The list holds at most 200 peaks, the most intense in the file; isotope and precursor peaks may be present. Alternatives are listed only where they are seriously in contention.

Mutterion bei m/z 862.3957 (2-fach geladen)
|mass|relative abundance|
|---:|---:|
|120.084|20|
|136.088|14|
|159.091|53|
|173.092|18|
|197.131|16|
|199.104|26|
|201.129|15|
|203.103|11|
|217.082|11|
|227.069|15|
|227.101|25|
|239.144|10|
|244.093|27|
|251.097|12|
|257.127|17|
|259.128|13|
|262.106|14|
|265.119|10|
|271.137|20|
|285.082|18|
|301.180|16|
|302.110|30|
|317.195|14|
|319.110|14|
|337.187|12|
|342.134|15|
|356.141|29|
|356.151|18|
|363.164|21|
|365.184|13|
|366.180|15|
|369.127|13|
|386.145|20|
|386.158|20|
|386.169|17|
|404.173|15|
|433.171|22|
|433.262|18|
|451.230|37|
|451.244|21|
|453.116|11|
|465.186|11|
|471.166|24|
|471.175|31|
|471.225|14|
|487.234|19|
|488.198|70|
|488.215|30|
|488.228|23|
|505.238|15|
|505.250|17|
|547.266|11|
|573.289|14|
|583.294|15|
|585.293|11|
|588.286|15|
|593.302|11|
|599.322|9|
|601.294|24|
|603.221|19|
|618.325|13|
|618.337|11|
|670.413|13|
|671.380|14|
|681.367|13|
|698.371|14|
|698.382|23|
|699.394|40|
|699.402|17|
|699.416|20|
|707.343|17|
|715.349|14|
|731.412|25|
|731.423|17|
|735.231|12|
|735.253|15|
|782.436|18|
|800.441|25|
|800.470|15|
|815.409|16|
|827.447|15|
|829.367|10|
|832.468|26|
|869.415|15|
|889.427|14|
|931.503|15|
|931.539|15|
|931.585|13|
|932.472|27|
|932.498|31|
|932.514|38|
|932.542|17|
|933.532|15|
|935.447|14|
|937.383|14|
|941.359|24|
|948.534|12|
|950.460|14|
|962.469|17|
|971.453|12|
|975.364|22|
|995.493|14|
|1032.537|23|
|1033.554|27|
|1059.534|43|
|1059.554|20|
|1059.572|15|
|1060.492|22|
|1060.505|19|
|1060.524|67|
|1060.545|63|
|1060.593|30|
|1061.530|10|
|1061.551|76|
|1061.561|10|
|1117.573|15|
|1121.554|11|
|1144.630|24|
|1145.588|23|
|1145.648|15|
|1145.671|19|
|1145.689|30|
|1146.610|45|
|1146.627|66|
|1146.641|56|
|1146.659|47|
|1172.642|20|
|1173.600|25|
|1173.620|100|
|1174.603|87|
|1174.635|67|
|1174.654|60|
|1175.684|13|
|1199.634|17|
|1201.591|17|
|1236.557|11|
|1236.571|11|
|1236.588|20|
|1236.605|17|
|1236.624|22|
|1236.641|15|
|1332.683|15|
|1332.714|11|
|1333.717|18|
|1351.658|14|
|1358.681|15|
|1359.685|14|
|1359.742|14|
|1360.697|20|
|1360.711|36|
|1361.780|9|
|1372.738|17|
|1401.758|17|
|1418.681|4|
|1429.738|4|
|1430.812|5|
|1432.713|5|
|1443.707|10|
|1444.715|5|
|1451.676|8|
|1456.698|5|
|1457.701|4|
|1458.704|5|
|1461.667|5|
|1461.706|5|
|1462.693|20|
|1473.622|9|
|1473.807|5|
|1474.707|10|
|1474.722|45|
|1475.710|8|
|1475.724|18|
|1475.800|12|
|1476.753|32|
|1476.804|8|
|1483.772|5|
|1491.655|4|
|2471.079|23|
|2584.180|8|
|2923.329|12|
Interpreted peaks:
120.084 a1
159.091 imm(W)
244.093 y2-H2O
262.106 y2
471.175 y4-NH3
487.234 b4-H2O
488.198 y4
488.215 b4-NH3
505.238 b4
601.294 b5-NH3
603.221 y5
618.325 b5
731.412 b6
815.409 b7-NH3
832.468 b7
935.447 b8
975.364 y8-H2O
1121.554 b9
1236.588 b10
1462.693 b12
Possible peptides:
- FNKDLLTCWDPEEN | 90%
Mods: none
Monoisotopic mass: 1722.7559 Da
Mass error: +12.1 ppm
Source protein: HLA class II histocompatibility antigen, DM beta chain (HLA-DMB, P28068)
Observed mass: 1722.777 Da

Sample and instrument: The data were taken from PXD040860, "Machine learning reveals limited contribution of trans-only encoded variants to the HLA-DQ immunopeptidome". Organism(s): Homo sapiens. Sample details: run type: fraction series; strain: IHW09060; material: HLA-homozygous B lymphoblastoid cells; medium: RPMI with 15% fetal bovine serum and sodium pyruvate; extract: HLA-DQ-bound peptides (SPVL3 antibody affinity eluate); fraction: RP-HPLC fraction 24. Was there a digestion step? No, the peptides were measured without protease treatment. Measured on TripleTOF 5600.